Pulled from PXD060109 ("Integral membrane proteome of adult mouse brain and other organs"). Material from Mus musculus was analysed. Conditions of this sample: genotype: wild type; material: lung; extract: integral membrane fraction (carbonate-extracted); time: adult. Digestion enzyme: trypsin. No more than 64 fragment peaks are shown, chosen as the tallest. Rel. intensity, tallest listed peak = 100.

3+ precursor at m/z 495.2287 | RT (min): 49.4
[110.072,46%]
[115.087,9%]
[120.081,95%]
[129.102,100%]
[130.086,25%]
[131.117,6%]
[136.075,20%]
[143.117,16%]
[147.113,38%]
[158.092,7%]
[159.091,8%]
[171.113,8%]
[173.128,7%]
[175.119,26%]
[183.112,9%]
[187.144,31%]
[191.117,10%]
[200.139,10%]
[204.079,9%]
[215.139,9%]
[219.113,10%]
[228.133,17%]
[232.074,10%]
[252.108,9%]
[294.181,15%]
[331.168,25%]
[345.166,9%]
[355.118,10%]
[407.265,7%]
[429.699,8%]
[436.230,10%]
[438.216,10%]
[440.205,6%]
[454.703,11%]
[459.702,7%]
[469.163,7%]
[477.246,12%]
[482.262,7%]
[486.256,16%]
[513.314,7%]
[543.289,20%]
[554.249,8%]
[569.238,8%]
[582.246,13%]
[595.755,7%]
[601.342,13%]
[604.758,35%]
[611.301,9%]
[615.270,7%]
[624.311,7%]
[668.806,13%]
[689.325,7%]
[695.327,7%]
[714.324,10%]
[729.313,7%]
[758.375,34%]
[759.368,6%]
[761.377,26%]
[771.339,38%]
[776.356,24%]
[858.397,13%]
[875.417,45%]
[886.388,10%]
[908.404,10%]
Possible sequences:
1. FKANDHGYDNFR (99%)
Modifications: none | Elemental formula: C66H90N20O20 | Error: +0.2 ppm | Cleavages seen: 8 of 11 | Observed mass: 1482.664 Da
Annotation:
[110.072,46%] immonium H
[115.087,9%] unassigned
[120.081,95%] immonium F
[129.102,100%] unassigned
[130.086,25%] unassigned
[131.117,6%] unassigned
[136.075,20%] immonium Y
[143.117,16%] unassigned
[147.113,38%] unassigned
[158.092,7%] y1-17
[159.091,8%] unassigned
[171.113,8%] unassigned
[173.128,7%] unassigned
[175.119,26%] y1
[183.112,9%] unassigned
[187.144,31%] unassigned
[191.117,10%] unassigned
[200.139,10%] unassigned
[204.079,9%] unassigned
[215.139,9%] unassigned
[219.113,10%] unassigned
[228.133,17%] unassigned
[232.074,10%] unassigned
[252.108,9%] unassigned
[294.181,15%] unassigned
[331.168,25%] unassigned
[345.166,9%] unassigned
[355.118,10%] unassigned
[407.265,7%] unassigned
[429.699,8%] unassigned
[436.230,10%] y3
[438.216,10%] unassigned
[440.205,6%] unassigned
[454.703,11%] y7(2+)
[459.702,7%] unassigned
[469.163,7%] unassigned
[477.246,12%] unassigned
[482.262,7%] unassigned
[486.256,16%] unassigned
[513.314,7%] unassigned
[543.289,20%] unassigned
[554.249,8%] unassigned
[569.238,8%] y9(2+)
[582.246,13%] unassigned
[595.755,7%] y10-18(2+)
[601.342,13%] unassigned
[604.758,35%] y10(2+)
[611.301,9%] unassigned
[615.270,7%] unassigned
[624.311,7%] unassigned
[668.806,13%] y11(2+)
[689.325,7%] unassigned
[695.327,7%] b6-18
[714.324,10%] y5
[729.313,7%] unassigned
[758.375,34%] unassigned
[759.368,6%] unassigned
[761.377,26%] unassigned
[771.339,38%] y6
[776.356,24%] unassigned
[858.397,13%] unassigned
[875.417,45%] unassigned
[886.388,10%] unassigned
[908.404,10%] y7